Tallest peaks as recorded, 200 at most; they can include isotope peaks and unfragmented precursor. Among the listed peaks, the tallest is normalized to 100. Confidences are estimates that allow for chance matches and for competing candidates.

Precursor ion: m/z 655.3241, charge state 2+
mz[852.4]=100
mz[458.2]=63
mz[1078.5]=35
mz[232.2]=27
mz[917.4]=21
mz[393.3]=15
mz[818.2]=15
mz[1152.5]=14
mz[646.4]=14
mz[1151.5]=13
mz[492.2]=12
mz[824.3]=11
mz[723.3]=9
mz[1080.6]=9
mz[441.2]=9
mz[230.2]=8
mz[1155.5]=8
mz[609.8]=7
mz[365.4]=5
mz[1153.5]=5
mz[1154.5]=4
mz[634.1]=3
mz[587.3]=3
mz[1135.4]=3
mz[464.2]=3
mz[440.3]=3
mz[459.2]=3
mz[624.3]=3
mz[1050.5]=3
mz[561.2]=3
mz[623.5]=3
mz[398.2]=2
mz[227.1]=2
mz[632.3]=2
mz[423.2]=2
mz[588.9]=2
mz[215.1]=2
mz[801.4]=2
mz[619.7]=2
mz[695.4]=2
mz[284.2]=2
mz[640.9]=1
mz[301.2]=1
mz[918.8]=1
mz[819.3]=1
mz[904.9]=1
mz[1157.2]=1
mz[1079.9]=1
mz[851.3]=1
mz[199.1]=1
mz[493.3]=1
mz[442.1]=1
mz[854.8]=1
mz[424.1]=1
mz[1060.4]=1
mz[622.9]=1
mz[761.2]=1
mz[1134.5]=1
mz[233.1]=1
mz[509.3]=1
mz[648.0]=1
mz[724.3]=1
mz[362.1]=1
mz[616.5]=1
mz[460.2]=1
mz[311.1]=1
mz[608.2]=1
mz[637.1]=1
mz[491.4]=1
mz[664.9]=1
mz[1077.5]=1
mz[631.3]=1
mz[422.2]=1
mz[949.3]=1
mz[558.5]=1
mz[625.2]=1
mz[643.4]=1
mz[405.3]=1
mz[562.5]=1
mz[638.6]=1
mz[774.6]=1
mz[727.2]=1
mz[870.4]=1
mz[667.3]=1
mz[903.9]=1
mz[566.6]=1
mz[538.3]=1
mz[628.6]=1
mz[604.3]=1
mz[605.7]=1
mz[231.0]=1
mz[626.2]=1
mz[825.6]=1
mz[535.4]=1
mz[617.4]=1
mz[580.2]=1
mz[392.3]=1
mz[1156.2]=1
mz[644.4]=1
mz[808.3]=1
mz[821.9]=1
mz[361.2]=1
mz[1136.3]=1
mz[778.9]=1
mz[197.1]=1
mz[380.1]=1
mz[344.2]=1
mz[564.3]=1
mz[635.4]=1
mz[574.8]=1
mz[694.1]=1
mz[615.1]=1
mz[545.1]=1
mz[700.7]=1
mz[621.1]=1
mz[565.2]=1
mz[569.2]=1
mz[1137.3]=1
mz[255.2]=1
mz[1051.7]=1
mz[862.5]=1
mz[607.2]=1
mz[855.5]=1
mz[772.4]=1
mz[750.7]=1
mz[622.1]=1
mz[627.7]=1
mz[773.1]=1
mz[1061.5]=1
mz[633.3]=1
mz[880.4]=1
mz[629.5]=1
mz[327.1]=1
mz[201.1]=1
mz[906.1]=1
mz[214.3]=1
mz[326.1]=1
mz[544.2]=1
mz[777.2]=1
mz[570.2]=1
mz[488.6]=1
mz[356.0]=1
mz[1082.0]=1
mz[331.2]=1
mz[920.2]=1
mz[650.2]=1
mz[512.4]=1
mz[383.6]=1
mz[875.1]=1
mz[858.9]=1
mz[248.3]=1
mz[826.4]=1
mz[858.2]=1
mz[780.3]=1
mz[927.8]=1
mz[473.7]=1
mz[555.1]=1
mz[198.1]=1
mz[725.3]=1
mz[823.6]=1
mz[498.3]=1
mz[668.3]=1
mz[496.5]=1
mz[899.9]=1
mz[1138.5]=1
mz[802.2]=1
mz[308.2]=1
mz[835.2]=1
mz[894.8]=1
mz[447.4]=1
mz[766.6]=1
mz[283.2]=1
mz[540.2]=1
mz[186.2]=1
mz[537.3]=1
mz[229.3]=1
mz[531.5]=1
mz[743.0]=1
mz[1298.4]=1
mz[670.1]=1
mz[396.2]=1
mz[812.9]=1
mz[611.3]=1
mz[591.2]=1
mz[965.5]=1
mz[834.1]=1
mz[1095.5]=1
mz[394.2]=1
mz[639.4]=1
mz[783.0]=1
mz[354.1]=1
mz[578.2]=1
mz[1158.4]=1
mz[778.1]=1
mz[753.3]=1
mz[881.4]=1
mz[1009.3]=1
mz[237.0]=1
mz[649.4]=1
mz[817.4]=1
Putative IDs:
1) [TMT6plex]-YVC[Carbamidomethyl]AEPEGR	very strong
Calculated mass: 1308.6335 Da
Precursor mass error: +0.1 ppm
Share of listed intensity explained: 69%
Source protein: Fascin-like domain-containing protein (PAPYR_8497, A0ABQ8UF56)
Protein's organism: Paratrimastix pyriformis
Observed mass: 1308.634 Da
Order not fixed by the main ion series: C3-A4, P6-E7
Peak assignments:
232.2	y2
365.4	a1
393.3	b1
394.2	b1 iso1
440.3	y4-H2O
441.2	y4-NH3
442.1	y4-NH3 iso1
458.2	y4
464.2	a2
492.2	b2
493.3	b2 iso1
587.3	y5
624.3	a3
646.4	parent-H2O^2
723.3	b4
724.3	b4 iso1
818.2	y7
819.3	y7 iso1
824.3	a5
852.4	b5
917.4	y8
1050.5	a7
1078.5	b7
1135.4	b8
1136.3	b8 iso1

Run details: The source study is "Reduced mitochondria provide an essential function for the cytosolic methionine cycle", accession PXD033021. The sample under study is from Paratrimastix pyriformis. Digestion protease: trypsin. Setup: Orbitrap Fusion, CID. Low-resolution MS/MS; allow 0.5 m/z on fragment masses.